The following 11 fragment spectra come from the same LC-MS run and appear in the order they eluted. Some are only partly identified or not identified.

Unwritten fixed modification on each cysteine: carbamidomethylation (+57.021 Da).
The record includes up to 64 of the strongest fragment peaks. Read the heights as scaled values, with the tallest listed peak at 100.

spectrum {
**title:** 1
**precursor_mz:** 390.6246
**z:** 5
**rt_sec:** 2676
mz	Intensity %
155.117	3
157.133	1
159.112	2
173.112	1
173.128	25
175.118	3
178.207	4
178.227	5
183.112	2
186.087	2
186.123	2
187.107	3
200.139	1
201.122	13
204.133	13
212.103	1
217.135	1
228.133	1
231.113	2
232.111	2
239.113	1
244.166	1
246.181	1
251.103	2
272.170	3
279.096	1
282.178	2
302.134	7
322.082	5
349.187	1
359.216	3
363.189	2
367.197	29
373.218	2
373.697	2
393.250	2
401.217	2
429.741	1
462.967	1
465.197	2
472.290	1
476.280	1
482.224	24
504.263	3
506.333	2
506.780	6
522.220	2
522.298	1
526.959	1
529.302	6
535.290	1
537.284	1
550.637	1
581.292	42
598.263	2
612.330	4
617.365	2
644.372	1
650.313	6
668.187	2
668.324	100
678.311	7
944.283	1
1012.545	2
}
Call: VSLANLKPNPGSK[GG]KPER [highly likely, 85%]
Modifications: a diglycine remnant of ubiquitin on K13
Error: +0.6 ppm
Explained intensity: 9%
Backbone bonds with an ion: 9 of 16
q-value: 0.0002
Residues whose order the peaks leave open: V1-S2, N5-K7, P8-N9, P10-G11, S12-K13, P15-E16
Marked peaks:
- a2, 159.112
- y1, 175.118
- b2, 187.107
- b3-H2O, 282.178
- y3, 401.217
- y6^2, 429.741
- y8^2, 506.780
- y13^3, 526.959
- y4, 529.302
- y14^3, 550.637
- y10^2, 612.330
- y8, 1012.545

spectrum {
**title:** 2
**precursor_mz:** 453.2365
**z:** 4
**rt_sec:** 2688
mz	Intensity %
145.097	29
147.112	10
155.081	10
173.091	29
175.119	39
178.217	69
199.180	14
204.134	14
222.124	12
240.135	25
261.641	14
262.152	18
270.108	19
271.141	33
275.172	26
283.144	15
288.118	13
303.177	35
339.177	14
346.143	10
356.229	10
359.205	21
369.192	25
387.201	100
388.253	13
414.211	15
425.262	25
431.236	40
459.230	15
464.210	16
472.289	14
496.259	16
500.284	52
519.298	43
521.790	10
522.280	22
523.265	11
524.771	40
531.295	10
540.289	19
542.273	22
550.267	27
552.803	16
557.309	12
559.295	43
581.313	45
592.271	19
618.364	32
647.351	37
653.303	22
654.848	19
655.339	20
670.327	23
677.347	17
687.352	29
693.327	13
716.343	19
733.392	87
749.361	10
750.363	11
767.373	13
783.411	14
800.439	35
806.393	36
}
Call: EKFYEAK[GG]LQQQQR [almost certain, 99%]
Modifications: a diglycine remnant of ubiquitin on K7
Error: -0.0 ppm
Explained intensity: 30%
Backbone bonds with an ion: 8 of 12
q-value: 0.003
Residues whose order the peaks leave open: E1-E5
Marked peaks:
- y1, 175.119
- b2-H2O, 240.135
- y2, 303.177
- b3-H2O, 387.201
- y3-NH3, 414.211
- y3, 431.236
- y7^2, 521.790
- y4-NH3, 542.273
- b4-H2O, 550.267
- y8^2, 557.309
- y4, 559.295
- y5-NH3, 670.327
- y5, 687.352
- y6-NH3, 783.411
- y6, 800.439

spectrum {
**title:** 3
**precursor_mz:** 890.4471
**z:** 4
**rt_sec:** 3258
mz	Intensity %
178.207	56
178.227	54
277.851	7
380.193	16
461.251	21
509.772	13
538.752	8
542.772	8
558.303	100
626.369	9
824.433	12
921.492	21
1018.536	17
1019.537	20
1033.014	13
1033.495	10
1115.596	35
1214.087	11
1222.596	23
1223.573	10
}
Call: GAAK[GG]AIASASASASGPCVHQQPPGQPPPPQLSSHR [about even, 60%]
Marked peaks:
- QPPG internal, 380.193
- y8^2, 461.251
- y9^2, 509.772
- y10^2, 558.303
- b6, 626.369
- y7, 824.433
- y8, 921.492
- y9, 1018.536
- y9+i, 1019.537
- b21^2, 1033.014
- y10, 1115.596
- b25-NH3^2, 1214.087
- b25^2, 1222.596

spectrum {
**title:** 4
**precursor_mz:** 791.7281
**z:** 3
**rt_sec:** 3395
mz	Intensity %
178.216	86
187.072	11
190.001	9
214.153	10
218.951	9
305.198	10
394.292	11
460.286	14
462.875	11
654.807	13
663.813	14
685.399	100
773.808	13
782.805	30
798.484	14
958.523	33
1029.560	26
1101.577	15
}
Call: QLGEVTEQTEGTAACIPQK[GG]AK [highly likely, 85%]
Modifications: a diglycine remnant of ubiquitin on K19
Error: -0.7 ppm
Explained intensity: 48%
Backbone bonds with an ion: 5 of 20
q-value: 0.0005
Residues whose order the peaks leave open: Q1-A13, P17-Q18, K19-K21
Marked peaks:
- GE internal, 187.072
- a2, 214.153
- y3, 460.286
- y5, 685.399
- y6, 798.484
- y7, 958.523
- y8, 1029.560

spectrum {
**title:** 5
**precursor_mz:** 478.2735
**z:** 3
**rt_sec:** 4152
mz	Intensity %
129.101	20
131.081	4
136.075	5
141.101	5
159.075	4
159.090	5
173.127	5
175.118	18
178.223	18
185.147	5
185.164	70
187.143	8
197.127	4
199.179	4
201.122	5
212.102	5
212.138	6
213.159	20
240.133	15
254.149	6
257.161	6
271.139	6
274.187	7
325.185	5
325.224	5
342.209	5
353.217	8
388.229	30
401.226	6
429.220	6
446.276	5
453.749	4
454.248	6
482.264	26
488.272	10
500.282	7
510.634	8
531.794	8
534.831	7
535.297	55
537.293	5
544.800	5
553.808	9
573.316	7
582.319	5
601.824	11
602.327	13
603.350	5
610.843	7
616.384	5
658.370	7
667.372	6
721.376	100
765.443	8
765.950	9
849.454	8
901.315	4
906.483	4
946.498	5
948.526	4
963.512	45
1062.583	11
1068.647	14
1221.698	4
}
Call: VLGTVK[GG]WFNVR [almost certain, 99%]
Modifications: a diglycine remnant of ubiquitin on K6
Error: +0.0 ppm
Explained intensity: 66%
Backbone bonds with an ion: 10 of 10
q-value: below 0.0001
Residues whose order the peaks leave open: none
Marked peaks:
- GT-CO internal, 131.081
- GT internal, 159.075
- Imm-W, 159.090
- TV-CO internal, 173.127
- y1, 175.118
- a2, 185.164
- TV internal, 201.122
- b2, 213.159
- y2-NH3, 257.161
- y2, 274.187
- b4-H2O, 353.217
- y3, 388.229
- K[GG]W-CO internal, 401.226
- K[GG]W internal, 429.220
- y6^2, 482.264
- GTVK[GG] internal, 500.282
- y7^2, 531.794
- y4, 535.297
- y8-H2O^2, 573.316
- y8^2, 582.319
- y9-H2O^2, 601.824
- y9-H2O^2+i, 602.327
- y10-H2O^2, 658.370
- y10^2, 667.372
- y5, 721.376
- y6, 963.512
- y7, 1062.583

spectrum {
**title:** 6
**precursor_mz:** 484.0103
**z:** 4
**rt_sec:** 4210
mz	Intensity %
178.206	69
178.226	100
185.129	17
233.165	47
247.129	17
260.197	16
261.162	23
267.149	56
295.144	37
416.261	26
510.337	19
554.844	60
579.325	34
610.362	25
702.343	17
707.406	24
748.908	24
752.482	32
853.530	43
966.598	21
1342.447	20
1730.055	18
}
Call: FFADDTQAALTK[GG]HLLK [highly likely, 90%]
Modifications: a diglycine remnant of ubiquitin on K12
Error: +0.8 ppm
Explained intensity: 44%
Backbone bonds with an ion: 7 of 15
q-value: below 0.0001
Residues whose order the peaks leave open: A3-Q7, H13-L14, L15-K16
Marked peaks:
- AL internal, 185.129
- y2, 260.197
- a2, 267.149
- b2, 295.144
- y4, 510.337
- y9^2, 554.844
- y10-NH3^2, 610.362
- y5, 752.482
- y6, 853.530
- y7, 966.598

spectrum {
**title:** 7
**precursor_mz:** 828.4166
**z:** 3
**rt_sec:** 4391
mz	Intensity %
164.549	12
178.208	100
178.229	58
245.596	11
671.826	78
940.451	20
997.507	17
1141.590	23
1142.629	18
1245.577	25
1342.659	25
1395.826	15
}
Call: K[GG]QIWTLEQPPDEAGSAAVCLR [about even, 60%]
Marked peaks:
- y13^2, 671.826
- b8, 1141.590
- y12, 1245.577
- y13, 1342.659

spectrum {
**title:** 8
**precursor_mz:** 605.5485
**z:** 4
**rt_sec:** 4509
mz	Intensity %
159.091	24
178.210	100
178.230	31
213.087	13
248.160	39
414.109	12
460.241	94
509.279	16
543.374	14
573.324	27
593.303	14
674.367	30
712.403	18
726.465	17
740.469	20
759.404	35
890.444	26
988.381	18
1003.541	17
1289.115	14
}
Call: NTFDHPYPTTK[GG]LMWIPDTK [highly likely, 90%]
Modifications: a diglycine remnant of ubiquitin on K11
Error: -1.2 ppm
Explained intensity: 45%
Backbone bonds with an ion: 5 of 18
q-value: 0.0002
Residues whose order the peaks leave open: N1-L12, P16-D17, T18-K19
Marked peaks:
- Imm-W, 159.091
- PD internal, 213.087
- y2, 248.160
- y4, 460.241
- y5, 573.324
- y6, 759.404
- y7, 890.444

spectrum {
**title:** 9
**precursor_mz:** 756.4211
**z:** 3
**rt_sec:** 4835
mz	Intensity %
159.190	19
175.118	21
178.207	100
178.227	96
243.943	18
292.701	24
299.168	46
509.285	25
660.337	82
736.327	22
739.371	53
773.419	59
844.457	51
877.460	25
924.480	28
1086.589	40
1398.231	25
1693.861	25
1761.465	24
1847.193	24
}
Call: LGQLNIDISNIK[GG]AIGVSNQR [highly likely, 90%]
Modifications: a diglycine remnant of ubiquitin on K12
Error: +0.9 ppm
Explained intensity: 37%
Backbone bonds with an ion: 6 of 19
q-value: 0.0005
Residues whose order the peaks leave open: L1-Q3, L4-I11, G15-Q19
Marked peaks:
- y1, 175.118
- b3, 299.168
- y6, 660.337
- y7, 773.419
- y8, 844.457
- y9, 1086.589

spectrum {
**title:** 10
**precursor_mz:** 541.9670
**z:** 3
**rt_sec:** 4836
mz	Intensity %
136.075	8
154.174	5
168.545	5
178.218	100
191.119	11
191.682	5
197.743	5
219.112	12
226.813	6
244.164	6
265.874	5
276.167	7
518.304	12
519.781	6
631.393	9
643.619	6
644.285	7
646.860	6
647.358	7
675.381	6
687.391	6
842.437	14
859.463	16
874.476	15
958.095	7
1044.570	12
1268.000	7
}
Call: FALTFGLDQLK[GG]TR [more likely than not, 70%]; or FALTFGLDQIK[GG]TR [less likely, 30%]
Marked peaks (top candidate):
- a2, 191.119
- b2, 219.112
- y2, 276.167
- y3, 518.304
- y4, 631.393
- y10^2, 646.860
- y10^2+i, 647.358
- y6, 874.476
- y8, 1044.570

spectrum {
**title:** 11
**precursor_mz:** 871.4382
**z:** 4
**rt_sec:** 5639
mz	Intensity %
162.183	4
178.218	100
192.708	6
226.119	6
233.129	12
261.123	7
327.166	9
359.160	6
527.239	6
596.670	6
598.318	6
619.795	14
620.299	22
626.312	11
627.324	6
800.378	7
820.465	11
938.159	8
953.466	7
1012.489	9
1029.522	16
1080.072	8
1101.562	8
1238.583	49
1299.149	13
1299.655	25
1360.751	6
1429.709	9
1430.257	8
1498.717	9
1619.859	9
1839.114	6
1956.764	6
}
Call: GPATAEVPYPDDLVGFK[GG]LFLPEGPCDHTVVK [highly likely, 90%]
Modifications: a diglycine remnant of ubiquitin on K17
Error: +0.3 ppm
Explained intensity: 39%
Backbone bonds with an ion: 9 of 30
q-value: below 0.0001
Residues whose order the peaks leave open: G1-A3, A5-E6, P8-Y9, P10-V14, G15-L18, F19-L20, P21-E22, G23-K31
Marked peaks:
- b3, 226.119
- b4, 327.166
- b6, 527.239
- a7, 598.318
- y11^2, 619.795
- b7, 626.312
- y9, 1012.489
- y17^2, 1029.522
- y11, 1238.583
- y22^2, 1299.149
- y22^2+i, 1299.655
- y13, 1498.717

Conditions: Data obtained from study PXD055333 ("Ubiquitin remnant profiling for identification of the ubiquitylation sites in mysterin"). Species: Homo sapiens. Sample details: strain: HEK293T; material: cells; genotype: mysterin wild type overexpression; extract: K-ε-GG ubiquitin remnant peptide enrichment. Cleaved with trypsin. How were the spectra acquired? On Orbitrap Fusion Lumos, using HCD.